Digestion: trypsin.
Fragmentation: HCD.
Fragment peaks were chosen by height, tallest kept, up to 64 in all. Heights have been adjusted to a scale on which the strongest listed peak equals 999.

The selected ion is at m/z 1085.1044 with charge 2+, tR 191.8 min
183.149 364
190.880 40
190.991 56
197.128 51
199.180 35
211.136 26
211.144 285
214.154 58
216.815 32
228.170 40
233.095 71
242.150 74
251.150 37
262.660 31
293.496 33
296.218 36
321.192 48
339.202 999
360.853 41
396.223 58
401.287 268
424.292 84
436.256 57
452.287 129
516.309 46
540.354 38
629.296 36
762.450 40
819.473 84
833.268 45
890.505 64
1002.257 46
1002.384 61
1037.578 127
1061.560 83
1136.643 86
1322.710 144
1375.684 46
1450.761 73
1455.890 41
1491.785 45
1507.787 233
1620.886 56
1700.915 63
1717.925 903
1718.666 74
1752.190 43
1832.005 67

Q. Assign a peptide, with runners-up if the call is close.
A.
* PIQIPIGQGEVFAGFVDLIR (confidence 0.99)

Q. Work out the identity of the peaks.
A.
183.15  a2
211.14  b2
214.15  internal IQ-CO
242.15  internal IQ
321.19  b3-H2O
339.20  b3
396.22  internal PIGQ
401.29  y3
424.29  a4
452.29  b4
516.31  y4
762.45  y6
819.47  y7
890.51  y8
1037.58  y9
1136.64  y10
1322.71  y12
1450.76  y13
1507.79  y14
1620.89  y15
1700.92  y16-NH3
1717.93  y16

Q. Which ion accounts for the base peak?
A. You are looking at b3 at m/z 339.202, which corresponds to the first 3 residues (PIQ), charge 1+.